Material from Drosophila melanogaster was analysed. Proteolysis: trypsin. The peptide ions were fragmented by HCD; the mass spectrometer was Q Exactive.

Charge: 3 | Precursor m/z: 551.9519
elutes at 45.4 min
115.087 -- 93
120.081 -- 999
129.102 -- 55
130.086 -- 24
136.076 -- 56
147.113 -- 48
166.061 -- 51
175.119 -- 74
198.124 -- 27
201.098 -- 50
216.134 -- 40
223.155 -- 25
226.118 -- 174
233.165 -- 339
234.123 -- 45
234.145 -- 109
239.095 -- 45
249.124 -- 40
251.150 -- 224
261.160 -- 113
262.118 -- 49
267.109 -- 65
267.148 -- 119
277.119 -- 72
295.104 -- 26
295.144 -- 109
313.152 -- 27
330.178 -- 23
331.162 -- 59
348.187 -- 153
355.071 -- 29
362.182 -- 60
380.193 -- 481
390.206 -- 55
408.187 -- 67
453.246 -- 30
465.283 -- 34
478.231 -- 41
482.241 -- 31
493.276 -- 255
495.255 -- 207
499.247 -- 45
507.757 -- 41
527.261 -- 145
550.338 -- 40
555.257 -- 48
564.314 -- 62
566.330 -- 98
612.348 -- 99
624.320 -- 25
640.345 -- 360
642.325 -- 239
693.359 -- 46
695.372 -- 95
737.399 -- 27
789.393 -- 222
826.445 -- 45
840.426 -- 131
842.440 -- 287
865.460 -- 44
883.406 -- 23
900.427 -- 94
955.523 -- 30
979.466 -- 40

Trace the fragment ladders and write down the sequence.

Converting the precursor at m/z 551.9519 (3+) to neutral mass gives 1652.834 Da.

y fragments, read from the C-terminus, starting with one water and one proton (19.018):
y1 147.113: +128.095 = K
y2 234.145: +87.032 = S
y3 348.187: +114.042 = N
y4 495.255: +147.068 = F
y5 642.325: +147.070 = F
y6 789.393: +147.068 = F
Final y -> MH+: 864.45 = a stretch that the mass alone does not identify

b ladder, read from the N-terminal end, beginning with a proton (1.007):
b2 251.150: +250.143 = perhaps H + L/I (order unknown)
b3 380.193: +129.043 = E
b4 493.276: +113.083 = L/I
b5 640.345: +147.069 = F
b6 737.399: +97.054 = P
b7 865.460: +128.061 = Q

Result: [250.143]ELFPQFFFNSK, incomplete where a mass is shown. L is written for L/I.

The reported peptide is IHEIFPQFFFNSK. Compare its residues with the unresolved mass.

250.143: IH, 250.143 by calculation
The peptide's calculated mass is 1652.835 Da.

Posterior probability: 0.99
Peak annotations:
mz,ion
120.081,F immonium
129.102,y1-H2O
130.086,y1-NH3
147.113,y1
198.124,int. PQ-CO
216.134,y2-H2O
223.155,a2
226.118,int. PQ
233.165,int. IF-CO
234.123,int. FN-CO
234.145,y2
251.150,b2
261.160,int. IF
262.118,int. FN
267.109,int. HE
267.148,int. FF-CO
295.144,int. FF
313.152,y5-NH3(2+)
330.178,y3-H2O
331.162,y3-NH3
348.187,y3
362.182,b3-H2O
380.193,b3
465.283,a4
478.231,y4-NH3
493.276,b4
495.255,y4
499.247,y8-NH3(2+)
507.757,y8(2+)
527.261,int. HEIF
612.348,a5
624.320,y5-H2O
640.345,b5
642.325,y5
737.399,b6
789.393,y6
865.460,b7
900.427,y7-NH3